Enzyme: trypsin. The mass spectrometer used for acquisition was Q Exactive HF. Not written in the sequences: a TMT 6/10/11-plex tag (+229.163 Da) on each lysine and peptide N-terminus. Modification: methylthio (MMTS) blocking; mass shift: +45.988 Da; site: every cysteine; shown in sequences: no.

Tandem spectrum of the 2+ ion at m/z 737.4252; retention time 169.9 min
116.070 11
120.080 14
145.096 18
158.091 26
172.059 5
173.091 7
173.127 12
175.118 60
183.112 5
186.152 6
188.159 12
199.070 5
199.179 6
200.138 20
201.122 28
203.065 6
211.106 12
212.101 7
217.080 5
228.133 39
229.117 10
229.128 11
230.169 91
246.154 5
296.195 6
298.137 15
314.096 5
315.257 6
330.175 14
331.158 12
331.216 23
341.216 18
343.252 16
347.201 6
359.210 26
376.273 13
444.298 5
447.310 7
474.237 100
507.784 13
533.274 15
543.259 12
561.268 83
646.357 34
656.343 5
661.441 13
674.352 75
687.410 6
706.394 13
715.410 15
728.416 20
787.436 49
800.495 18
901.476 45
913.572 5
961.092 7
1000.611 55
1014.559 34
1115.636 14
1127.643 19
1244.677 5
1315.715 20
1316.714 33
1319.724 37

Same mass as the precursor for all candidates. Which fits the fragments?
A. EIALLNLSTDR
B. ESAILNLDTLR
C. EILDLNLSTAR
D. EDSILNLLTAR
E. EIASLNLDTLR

Best fit: D
Matched b and y fragment ions: 3 for A, 3 for B, 6 for C, 16 for D and 3 for E.

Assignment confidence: 0.99
Peak assignments: 175.118 is y1, 246.154 is y2, 347.201 is y3, 687.410 is y6, 800.495 is y7, 913.572 is y8, 1000.611 is y9, 1115.636 is y10, 359.210 is b1, 474.237 is b2, 561.268 is b3, 674.352 is b4, 787.436 is b5, 901.476 is b6, 1014.559 is b7, 1127.643 is b8, 158.091 is y1-17, 229.128 is y2-17, 330.175 is y3-17, 543.259 is b3-18, 656.343 is b4-18, 331.216 is a1, 533.274 is a3, 646.357 is a4, 728.416 is p-18^2, 145.096 is internal-TA-28, 173.091 is internal-TA, 173.127 is internal-SI-28, 183.112 is internal-SI-18, 200.138 is internal-LN-28, 201.122 is internal-SI, 203.065 is internal-DS, 228.133 is internal-LN, 341.216 is internal-ILN, 230.169 is tag ion